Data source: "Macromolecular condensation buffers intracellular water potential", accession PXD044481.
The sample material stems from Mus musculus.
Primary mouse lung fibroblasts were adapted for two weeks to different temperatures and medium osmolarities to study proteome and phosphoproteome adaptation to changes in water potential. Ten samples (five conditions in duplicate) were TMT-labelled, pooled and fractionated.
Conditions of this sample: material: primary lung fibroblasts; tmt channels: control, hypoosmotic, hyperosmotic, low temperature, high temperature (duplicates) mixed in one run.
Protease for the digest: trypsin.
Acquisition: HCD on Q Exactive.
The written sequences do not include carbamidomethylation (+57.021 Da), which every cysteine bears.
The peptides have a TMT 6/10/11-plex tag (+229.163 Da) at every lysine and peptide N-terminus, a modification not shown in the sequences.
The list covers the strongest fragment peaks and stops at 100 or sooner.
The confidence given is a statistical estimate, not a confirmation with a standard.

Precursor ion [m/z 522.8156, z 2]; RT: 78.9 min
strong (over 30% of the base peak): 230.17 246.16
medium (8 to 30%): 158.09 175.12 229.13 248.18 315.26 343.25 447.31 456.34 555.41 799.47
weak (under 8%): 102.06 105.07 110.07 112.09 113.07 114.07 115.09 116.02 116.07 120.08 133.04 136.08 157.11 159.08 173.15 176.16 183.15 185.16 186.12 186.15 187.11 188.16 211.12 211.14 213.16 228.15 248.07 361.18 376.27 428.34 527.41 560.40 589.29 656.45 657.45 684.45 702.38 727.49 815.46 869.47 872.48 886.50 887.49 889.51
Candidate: IIVEDAR (0.70)
Observed mass: 1043.617 Da
Explained peaks: 246.16 -> y(2) | 230.17 -> intact tag | 799.47 -> b(5) | 175.12 -> y(1) | 343.25 -> b(1) | 456.34 -> b(2) | 555.41 -> b(3) | 158.09 -> y(1)-NH3 | 229.13 -> y(2)-NH3 | 315.26 -> a(1) | 684.45 -> b(4) | 112.09 -> imm. R-NH3 | 702.38 -> y(6) | 361.18 -> y(3) | 102.06 -> imm. E | 428.34 -> a(2) | 589.29 -> y(5) | 185.16 -> internal-IV-CO | 527.41 -> a(3) | 213.16 -> internal-IV | 656.45 -> a(4) | 157.11 -> y(1)-H2O | 228.15 -> y(2)-H2O